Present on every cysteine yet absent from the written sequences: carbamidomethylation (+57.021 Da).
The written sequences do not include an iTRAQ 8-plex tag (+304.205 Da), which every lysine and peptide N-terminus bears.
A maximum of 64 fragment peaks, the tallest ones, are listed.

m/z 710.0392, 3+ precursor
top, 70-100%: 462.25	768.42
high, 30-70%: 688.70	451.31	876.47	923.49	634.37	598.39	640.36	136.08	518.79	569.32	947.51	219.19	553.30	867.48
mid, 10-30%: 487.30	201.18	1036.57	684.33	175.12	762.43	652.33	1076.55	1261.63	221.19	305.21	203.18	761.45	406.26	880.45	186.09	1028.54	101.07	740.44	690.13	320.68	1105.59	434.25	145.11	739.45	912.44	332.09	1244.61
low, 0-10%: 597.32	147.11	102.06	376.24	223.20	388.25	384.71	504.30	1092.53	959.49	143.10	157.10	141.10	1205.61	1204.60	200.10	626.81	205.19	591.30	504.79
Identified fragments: 175.12 -> y(1), 487.30 -> y(5), 634.37 -> y(6), 762.43 -> y(7), 876.47 -> y(8), 947.51 -> y(9), 1076.55 -> y(10), 1204.60 -> y(11), 1261.63 -> y(12), 406.26 -> b(1), 569.32 -> b(2), 640.36 -> b(3), 768.42 -> b(4), 867.48 -> b(5), 1244.61 -> y(12)-NH3, 200.10 -> int(GAA), 101.07 -> imm Q, 136.08 -> imm Y, 1205.61 -> y(11) isotope
Hits:
#1 TYAQVGQQ[Deamidated]ANQFGAALR 0.95
Chemical formula: C86[13C]7H146N27[15N]O29; Calculated monoisotopic mass: 2127.1016 Da; Share of listed intensity explained: 38%; Stretches of unproven order: G13-L16

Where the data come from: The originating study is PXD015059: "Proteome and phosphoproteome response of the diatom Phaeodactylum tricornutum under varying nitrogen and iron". Sample from Phaeodactylum tricornutum. Recorded for this sample: material: cells. Peptides were generated by digestion with trypsin. Mass spectrometer used: LTQ Orbitrap Velos.